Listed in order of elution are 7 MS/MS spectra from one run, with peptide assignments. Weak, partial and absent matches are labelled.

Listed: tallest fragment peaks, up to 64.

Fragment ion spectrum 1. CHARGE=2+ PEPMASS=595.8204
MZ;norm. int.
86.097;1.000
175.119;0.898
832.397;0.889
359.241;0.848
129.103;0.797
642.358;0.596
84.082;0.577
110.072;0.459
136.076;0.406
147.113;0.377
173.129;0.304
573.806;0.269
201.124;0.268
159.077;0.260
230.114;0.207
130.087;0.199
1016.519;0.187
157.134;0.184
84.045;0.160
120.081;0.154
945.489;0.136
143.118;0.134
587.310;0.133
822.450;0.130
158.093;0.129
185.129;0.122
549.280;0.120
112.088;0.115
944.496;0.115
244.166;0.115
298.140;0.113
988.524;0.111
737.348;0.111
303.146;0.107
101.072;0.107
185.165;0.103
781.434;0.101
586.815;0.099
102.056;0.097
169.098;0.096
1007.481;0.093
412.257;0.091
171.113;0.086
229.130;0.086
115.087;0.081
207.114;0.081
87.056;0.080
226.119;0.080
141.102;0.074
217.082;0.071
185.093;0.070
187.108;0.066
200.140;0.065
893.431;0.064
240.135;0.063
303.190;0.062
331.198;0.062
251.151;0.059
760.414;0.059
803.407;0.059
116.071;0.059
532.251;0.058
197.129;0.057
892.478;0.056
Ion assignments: 86.097 is imm L/I, 112.088 is imm R-NH3, 136.076 is imm Y, 141.102 is internal-PA-CO, 157.134 is internal-LA-CO, 158.093 is y1-NH3, 159.077 is b2, 169.098 is internal-PA, 175.119 is y1, 185.129 is internal-LA, 229.130 is y2-NH3, 230.114 is b3, 359.241 is y3, 532.251 is b5-NH3, 549.280 is b5, 586.815 is parent-H2O++, 587.310 is parent-NH3++, 642.358 is y6, 781.434 is y7-NH3, 832.397 is b8, 944.496 is y8-NH3, 945.489 is b9, 988.524 is a10, 1016.519 is b10
Ranked matches:
#1 TGAYRPADLAR | good, 85%

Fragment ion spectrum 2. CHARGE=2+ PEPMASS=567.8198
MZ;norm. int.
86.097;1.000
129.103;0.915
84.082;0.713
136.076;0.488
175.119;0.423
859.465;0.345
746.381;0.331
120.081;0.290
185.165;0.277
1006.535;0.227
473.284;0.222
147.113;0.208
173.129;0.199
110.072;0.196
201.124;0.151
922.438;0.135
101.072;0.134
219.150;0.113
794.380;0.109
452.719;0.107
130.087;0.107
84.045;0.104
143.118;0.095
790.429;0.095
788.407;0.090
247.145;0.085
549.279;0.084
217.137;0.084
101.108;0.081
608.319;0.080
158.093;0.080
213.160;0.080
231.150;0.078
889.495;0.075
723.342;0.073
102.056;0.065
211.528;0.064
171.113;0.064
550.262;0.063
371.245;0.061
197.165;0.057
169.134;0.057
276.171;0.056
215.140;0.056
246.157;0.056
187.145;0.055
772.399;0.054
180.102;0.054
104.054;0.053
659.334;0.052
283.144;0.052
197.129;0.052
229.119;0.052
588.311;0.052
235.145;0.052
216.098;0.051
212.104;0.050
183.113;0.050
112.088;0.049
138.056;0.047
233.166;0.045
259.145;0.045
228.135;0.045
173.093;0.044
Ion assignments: 84.082 is imm K-NH3, 86.097 is imm L/I, 101.108 is a1, 112.088 is imm R-NH3, 120.081 is imm F, 158.093 is y1-NH3, 175.119 is y1, 228.135 is internal-GGL, 246.157 is y2, 259.145 is b2-NH3, 276.171 is b2, 371.245 is b3-H2O, 473.284 is y5, 588.311 is y6, 746.381 is y8, 859.465 is y9, 1006.535 is y10
Ranked matches:
#1 KFISADGGLAR | firm, 98%

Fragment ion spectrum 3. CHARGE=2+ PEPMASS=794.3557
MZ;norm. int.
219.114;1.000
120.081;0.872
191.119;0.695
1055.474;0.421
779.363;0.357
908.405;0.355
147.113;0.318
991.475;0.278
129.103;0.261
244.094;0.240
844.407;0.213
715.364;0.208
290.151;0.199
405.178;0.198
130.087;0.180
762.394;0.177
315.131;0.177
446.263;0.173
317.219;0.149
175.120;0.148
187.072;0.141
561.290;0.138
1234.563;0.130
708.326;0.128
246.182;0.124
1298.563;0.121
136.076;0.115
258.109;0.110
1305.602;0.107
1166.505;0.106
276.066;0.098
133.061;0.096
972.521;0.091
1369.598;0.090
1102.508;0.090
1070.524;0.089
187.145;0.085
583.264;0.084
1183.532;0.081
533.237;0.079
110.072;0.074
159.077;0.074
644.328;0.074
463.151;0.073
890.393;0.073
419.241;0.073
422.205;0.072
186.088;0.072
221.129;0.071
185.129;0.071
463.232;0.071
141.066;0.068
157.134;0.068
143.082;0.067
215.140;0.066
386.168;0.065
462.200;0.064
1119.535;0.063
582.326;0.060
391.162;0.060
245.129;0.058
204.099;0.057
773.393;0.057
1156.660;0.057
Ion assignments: none
Ranked matches: unassigned

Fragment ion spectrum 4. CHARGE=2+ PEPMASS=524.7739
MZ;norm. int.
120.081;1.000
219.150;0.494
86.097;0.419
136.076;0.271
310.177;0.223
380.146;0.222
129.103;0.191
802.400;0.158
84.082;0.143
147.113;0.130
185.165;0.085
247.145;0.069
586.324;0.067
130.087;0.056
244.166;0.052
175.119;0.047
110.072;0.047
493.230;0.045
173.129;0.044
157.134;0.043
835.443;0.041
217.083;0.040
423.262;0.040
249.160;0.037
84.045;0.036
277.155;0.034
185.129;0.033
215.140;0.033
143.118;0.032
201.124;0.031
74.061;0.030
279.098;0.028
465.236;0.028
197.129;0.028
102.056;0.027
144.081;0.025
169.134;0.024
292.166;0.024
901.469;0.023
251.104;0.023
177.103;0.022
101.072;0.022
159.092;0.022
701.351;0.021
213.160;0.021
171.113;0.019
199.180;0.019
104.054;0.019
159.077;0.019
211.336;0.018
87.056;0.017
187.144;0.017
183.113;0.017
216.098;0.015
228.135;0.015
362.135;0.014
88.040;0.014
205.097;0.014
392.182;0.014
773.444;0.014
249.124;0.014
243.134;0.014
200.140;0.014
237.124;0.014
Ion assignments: 74.061 is imm T, 84.082 is imm K-NH3, 86.097 is imm L/I, 88.040 is imm D, 120.081 is imm F, 129.103 is y1-H2O, 130.087 is y1-NH3, 136.076 is imm Y, 147.113 is y1, 173.129 is internal-VT-CO, 183.113 is internal-VT-H2O, 201.124 is internal-VT, 217.083 is internal-TD, 219.150 is a2, 247.145 is b2, 249.160 is internal-YI-CO, 251.104 is internal-DY-CO, 277.155 is internal-YI, 279.098 is internal-DY, 292.166 is y2-H2O, 310.177 is y2, 362.135 is internal-TDY-H2O, 380.146 is internal-TDY, 392.182 is internal-DYI, 423.262 is y3, 493.230 is internal-TDYI, 586.324 is y4, 701.351 is y5, 802.400 is y6, 901.469 is y7
Ranked matches:
#1 FVTDYIYK | firm, 98%

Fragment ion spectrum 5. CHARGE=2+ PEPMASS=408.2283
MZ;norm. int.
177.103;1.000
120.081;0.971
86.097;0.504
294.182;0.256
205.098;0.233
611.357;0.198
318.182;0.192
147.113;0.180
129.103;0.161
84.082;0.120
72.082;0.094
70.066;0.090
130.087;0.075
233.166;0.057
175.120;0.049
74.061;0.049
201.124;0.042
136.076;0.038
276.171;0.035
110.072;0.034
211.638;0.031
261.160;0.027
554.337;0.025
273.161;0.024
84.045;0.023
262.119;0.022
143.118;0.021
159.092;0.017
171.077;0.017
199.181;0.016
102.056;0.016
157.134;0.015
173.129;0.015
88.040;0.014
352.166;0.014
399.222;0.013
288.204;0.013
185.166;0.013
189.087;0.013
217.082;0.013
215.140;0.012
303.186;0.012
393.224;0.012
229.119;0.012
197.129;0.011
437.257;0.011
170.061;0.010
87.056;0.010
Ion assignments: none
Ranked matches: unidentified

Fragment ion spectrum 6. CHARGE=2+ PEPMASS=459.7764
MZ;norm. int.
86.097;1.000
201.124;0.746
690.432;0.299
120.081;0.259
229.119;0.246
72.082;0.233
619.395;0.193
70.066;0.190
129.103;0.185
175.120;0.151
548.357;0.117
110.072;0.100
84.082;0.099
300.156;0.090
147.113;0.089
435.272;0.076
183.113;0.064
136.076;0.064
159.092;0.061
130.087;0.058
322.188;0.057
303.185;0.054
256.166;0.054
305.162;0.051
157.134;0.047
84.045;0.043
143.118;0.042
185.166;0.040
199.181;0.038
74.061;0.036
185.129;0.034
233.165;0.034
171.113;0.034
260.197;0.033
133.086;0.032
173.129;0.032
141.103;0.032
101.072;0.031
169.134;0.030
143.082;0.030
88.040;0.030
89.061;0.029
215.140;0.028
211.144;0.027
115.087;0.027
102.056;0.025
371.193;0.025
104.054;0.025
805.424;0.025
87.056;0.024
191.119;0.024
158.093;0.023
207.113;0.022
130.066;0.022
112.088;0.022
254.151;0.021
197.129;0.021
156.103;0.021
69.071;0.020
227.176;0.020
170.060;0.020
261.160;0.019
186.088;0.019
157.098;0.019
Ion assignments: 86.097 is imm L/I, 88.040 is a1, 112.088 is imm R-NH3, 115.087 is internal-AA-CO, 120.081 is imm F, 143.082 is internal-AA, 157.134 is internal-LA-CO, 158.093 is y1-NH3, 175.120 is y1, 185.129 is internal-LA, 199.181 is internal-LI-CO, 201.124 is a2, 227.176 is internal-LI, 229.119 is b2, 233.165 is internal-IF-CO, 256.166 is internal-LAA, 261.160 is internal-IF, 300.156 is b3, 305.162 is y2-NH3, 322.188 is y2, 371.193 is b4, 435.272 is y3, 548.357 is y4, 619.395 is y5, 690.432 is y6
Ranked matches:
#1 DLAALIFR | good, 90%

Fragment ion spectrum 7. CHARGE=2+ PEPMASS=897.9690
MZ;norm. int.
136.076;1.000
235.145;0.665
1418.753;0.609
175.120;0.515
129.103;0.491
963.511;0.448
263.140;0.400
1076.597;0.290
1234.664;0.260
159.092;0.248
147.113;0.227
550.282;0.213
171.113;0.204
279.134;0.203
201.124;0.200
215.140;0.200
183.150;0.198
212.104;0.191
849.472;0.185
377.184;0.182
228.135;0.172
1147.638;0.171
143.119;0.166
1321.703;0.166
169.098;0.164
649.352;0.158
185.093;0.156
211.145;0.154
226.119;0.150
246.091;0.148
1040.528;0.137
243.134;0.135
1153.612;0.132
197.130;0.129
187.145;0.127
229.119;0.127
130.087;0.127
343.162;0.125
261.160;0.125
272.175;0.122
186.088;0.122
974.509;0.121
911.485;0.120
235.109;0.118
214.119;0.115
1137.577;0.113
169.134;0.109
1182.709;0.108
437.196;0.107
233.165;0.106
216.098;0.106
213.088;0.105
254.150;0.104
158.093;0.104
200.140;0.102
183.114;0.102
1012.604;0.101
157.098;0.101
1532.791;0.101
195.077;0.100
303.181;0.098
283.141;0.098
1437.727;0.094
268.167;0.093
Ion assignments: none
Ranked matches: unassigned

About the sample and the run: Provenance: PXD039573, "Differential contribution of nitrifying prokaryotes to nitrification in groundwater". The study asks how complete ammonia oxidizers (comammox Nitrospira), ammonia-oxidizing bacteria and archaea contribute to nitrification in oligotrophic carbonate-rock groundwater with different ammonium and oxygen levels. Metaproteomics of filtered groundwater biomass from four wells (oxic and oxygen-deficient aquifers) was used to confirm in situ expression of nitrification proteins, alongside qPCR, amplicon, metagenomic and 15N-incubation data. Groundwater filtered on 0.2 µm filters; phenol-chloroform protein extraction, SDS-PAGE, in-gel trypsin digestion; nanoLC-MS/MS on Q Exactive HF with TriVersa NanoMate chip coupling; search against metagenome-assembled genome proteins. Experimental condition: material: groundwater filter biomass (0.2 µm); setting: karstic carbonate rock aquifer groundwater; extract: phenol-chloroform protein extract, in-gel tryptic digest. Protein cleavage by trypsin. The fragmentation method was HCD, and the measurements were made on Q Exactive HF.